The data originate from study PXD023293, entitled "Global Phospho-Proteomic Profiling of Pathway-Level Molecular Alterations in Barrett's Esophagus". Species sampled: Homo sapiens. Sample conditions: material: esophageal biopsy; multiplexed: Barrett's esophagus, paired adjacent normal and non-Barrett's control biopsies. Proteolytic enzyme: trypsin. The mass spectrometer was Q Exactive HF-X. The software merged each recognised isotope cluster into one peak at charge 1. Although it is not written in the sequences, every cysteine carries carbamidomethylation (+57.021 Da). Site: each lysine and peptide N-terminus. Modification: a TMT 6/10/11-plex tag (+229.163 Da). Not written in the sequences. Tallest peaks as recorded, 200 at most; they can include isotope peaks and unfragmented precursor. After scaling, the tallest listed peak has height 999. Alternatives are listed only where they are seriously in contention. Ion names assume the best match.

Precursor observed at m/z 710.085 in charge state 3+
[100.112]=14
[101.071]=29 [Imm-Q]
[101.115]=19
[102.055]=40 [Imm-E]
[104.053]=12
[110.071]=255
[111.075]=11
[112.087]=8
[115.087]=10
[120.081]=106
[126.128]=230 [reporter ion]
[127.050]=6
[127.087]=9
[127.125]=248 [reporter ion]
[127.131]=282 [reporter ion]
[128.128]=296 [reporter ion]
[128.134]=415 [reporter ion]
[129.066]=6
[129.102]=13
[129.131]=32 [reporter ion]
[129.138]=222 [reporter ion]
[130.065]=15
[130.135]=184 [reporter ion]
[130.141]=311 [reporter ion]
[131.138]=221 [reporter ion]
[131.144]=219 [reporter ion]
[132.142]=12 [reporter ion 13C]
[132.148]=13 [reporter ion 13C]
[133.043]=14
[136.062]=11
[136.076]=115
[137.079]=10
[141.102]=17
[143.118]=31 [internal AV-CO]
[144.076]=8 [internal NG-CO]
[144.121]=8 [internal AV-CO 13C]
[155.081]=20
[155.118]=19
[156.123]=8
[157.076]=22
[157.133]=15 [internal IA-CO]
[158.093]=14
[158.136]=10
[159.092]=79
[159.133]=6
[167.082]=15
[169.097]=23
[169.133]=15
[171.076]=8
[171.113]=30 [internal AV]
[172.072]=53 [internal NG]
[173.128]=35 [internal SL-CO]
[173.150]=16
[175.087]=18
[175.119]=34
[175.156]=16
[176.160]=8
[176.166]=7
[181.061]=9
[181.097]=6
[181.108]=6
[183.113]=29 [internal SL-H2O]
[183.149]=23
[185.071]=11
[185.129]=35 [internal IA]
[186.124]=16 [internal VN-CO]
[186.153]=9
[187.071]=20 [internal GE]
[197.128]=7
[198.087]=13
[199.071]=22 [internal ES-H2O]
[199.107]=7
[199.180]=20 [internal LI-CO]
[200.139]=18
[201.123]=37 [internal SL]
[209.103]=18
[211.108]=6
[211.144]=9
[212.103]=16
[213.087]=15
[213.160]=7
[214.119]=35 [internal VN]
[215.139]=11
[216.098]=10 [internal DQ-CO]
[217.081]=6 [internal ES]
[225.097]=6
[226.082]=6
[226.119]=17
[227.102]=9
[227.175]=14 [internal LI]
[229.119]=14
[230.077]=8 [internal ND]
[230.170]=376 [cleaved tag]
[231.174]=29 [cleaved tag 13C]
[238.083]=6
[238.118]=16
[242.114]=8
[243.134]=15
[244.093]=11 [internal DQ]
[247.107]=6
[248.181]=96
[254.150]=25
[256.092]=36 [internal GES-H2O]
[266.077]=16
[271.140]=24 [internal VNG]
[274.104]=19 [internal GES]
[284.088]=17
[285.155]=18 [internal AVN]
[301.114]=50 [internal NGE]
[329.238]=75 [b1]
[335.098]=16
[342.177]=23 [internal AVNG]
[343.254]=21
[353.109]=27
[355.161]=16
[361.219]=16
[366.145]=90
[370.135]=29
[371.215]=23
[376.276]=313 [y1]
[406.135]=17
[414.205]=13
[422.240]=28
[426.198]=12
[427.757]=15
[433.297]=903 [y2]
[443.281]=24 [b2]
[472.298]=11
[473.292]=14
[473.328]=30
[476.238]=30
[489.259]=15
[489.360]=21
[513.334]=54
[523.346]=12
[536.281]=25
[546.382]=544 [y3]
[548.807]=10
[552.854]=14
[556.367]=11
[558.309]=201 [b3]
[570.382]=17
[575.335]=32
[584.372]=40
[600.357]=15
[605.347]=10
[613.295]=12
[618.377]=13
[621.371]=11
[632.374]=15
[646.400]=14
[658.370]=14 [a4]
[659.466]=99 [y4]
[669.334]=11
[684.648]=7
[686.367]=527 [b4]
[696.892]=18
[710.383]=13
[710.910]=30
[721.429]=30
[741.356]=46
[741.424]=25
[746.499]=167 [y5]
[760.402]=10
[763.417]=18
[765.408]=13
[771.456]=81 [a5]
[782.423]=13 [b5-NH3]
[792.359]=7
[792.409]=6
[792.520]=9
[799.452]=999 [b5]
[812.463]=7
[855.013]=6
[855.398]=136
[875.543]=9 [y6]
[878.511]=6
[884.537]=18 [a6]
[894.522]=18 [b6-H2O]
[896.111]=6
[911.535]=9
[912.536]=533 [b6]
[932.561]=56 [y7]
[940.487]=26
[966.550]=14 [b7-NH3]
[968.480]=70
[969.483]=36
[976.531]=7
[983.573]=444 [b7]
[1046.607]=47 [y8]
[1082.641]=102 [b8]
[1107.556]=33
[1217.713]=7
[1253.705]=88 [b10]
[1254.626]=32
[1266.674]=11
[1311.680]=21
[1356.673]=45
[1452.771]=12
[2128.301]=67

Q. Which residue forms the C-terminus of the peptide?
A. It is lysine (K).

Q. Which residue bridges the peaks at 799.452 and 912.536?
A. The interval measures 113.084 and matches leucine or isoleucine (L/I), residue mass 113.084.

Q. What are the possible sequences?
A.
  VNDQLIAVNGESLLGK [firm, 99%]

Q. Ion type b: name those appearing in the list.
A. b1, b2, b3, b4, b5, b6, b7, b8 and b10.

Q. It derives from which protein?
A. Partitioning defective 3 homolog (PARD3, Q8TEW0), residues 638 to 653.

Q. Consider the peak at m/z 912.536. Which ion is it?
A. At m/z 912.536 the ion is b6, which denotes the first 6 residues (VNDQLI), charge 1+.

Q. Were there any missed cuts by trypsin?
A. None.